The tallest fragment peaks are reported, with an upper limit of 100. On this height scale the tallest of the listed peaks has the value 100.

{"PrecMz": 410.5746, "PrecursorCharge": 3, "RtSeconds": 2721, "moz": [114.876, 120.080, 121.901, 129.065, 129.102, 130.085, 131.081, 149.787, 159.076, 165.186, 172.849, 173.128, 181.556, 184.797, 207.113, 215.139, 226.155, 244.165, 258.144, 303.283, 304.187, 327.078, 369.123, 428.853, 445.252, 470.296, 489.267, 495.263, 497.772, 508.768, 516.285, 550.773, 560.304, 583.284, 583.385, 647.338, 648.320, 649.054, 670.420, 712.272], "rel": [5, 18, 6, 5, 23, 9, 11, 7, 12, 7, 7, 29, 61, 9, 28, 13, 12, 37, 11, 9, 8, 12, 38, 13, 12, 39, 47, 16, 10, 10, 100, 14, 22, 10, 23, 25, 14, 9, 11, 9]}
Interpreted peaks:
* 244.165 = y2
* 489.267 = y5
* 560.304 = y6
* 647.338 = y7
* 258.144 = b2
* 470.296 = b4
* 583.385 = b5
* 670.420 = b6
* 129.102 = y1-H2O
* 130.085 = y1-NH3
* 226.155 = y2-H2O
Proposed peptides: {"KEIVLSAGSTPK": "99%"}
Mods: none
Elemental formula: C54H96N14O18
Theoretical neutral mass: 1228.7027 Da
Bonds covered: 6 of 11
Protein's organism: Mus musculus
Cleavage: one end was not made by the enzyme
Residues whose order the peaks leave open: K1-E2, I3-V4, G8-T10, P11-K12

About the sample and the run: The origin of the sample is Mus musculus. The sample: strain: immortalized bone-marrow-derived macrophages (iBMDM); material: cells; genotype: AOAH knockout; treatment: Pam3CSK4 priming then transfected Kdo2-lipid A (double stimulation); time: 6 h priming then 24 h transfection. Cleaved with trypsin. Run on LTQ Orbitrap Elite, fragmented with HCD.